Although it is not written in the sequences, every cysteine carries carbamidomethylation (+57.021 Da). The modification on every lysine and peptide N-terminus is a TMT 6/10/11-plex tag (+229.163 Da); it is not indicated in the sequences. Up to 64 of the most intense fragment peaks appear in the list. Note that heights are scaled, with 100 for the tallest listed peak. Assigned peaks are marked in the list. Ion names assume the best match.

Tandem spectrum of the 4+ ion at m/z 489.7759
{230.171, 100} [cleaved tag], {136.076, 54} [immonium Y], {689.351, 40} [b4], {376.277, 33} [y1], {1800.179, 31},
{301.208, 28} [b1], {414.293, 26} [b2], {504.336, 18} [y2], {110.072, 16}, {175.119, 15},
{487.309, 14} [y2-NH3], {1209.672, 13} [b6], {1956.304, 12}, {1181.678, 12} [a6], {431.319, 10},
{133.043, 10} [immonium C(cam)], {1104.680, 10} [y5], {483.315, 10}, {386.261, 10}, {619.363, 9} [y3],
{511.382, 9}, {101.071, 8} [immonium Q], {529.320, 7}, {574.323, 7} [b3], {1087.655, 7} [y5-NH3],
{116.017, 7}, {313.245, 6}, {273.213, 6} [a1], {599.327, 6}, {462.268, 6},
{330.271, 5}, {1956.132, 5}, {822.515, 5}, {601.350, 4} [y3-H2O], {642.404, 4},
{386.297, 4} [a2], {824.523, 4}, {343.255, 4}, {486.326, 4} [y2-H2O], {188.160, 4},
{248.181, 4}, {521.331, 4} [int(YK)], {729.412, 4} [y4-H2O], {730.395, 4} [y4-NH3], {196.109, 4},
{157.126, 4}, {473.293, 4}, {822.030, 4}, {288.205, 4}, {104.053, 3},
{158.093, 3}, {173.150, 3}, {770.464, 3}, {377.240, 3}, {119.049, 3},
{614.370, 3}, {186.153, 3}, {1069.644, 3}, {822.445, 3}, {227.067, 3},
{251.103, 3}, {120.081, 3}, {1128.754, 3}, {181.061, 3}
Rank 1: ALCDYKQDQK
How sure: very high, 99%
Modified residues: only the fixed ones | Calculated mass: 1955.0755 Da | Error: -0.5 ppm | Share of listed intensity explained: 63% | Bonds covered: 9 of 9 | Protein match: Desmoplakin (DSP, P15924) | Residues: 465-474 | Taxon: Homo sapiens | Neutral mass: 1955.074 Da | Stretches of unproven order: none

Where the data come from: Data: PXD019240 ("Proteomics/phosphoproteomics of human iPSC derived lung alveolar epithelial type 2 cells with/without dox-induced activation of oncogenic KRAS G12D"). The sample comes from Homo sapiens. Recorded for this sample: strain: iPSC line with NKX2-1 GFP and SFTPC tdTomato reporters; material: iPSC-derived alveolar epithelial type 2 cells; genotype: doxycycline-inducible KRAS G12D in AAVS1; extract: whole proteome; tmt mix: doxycycline vs vehicle. The digesting enzyme was trypsin. Note that the instrument was Q Exactive HF-X. Where isotope peaks gave a fragment's charge, it was converted to its singly charged m/z.